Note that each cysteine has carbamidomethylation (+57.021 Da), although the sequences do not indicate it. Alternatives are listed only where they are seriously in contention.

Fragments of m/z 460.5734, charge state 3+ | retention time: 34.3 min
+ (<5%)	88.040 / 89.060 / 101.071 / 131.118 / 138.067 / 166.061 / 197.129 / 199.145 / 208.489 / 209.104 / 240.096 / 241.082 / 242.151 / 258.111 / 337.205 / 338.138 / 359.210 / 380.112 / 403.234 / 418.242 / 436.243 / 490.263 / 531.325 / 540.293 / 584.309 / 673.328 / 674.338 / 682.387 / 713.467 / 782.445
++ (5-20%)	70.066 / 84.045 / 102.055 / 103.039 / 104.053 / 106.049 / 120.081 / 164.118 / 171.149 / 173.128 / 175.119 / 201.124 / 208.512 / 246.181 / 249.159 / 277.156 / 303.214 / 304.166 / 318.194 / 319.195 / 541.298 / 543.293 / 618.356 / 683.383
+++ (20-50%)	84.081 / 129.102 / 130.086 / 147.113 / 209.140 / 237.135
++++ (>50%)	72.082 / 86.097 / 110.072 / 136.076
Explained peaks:
72.08 → Imm-V
84.05 → Imm-E-H2O
84.08 → Imm-K-NH3
86.10 → Imm-L/I
88.04 → Imm-D
101.07 → Imm-Q
102.06 → Imm-E
129.10 → y1-H2O
130.09 → y1-NH3
136.08 → Imm-Y
147.11 → y1
249.16 → a2
277.16 → b2
303.21 → y2
418.24 → y3
531.33 → y4
618.36 → y5
What it could be:
1. YLQEEVSIDRK, 99%
Mods: none; Calculated mass: 1378.7092 Da; Precursor error: -7.9 ppm; Matched intensity: 51%; Backbone bonds with an ion: 6 of 10; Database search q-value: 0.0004; Protein match: Septin-type G domain-containing protein (SEPTIN9, A0ABI8A1R4); Position in protein: 458-468; Stretches of unproven order: Y1-L2, Q3-V6

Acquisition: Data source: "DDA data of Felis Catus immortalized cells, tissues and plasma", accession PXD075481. Organism of origin: Felis catus. Experimental condition: material: brain tissue; health: healthy. Protease for the digest: trypsin. Tandem mass spectra were obtained on Q Exactive HF by means of HCD fragmentation.